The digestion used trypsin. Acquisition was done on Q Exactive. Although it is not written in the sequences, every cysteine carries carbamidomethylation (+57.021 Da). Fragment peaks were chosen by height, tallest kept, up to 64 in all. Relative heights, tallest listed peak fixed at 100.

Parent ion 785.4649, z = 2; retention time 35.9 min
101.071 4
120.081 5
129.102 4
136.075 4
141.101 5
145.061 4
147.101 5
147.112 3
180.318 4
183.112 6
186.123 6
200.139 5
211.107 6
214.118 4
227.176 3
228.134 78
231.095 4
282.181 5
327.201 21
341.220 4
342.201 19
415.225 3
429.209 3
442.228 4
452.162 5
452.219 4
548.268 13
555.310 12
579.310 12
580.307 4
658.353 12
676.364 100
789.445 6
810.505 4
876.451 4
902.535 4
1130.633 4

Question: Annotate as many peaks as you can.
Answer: 147.11 (y1+ +K), 579.31 (y5+), 676.36 (y6+ +P), 789.45 (y7+ +I), 902.54 (y8+ +I), 1130.63 (y10+ +DL), 228.13 (b2+ +IN), 327.20 (b3+ +V), 555.31 (b5+ +LD), 129.10 (y1-H2O+), 658.35 (y6-H2O+), 211.11 (b2-NH3+), 200.14 (a2+), 186.12 (internal-NV-CO), 214.12 (internal-NV), 227.18 (internal-LI), 342.20 (internal-LDL), 429.21 (internal-PPSF), 442.23 (internal-NVLD), 120.08 (immonium F)

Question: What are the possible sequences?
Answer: INVLDLIIPPSFTK - 99%

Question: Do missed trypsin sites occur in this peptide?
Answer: Missed cleavages: none.

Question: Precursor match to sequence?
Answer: m/z (calc) = 785.4662; error = -1.6 ppm.

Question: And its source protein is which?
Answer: Titin (TTN, Q8WZ42), residues 5593 to 5606.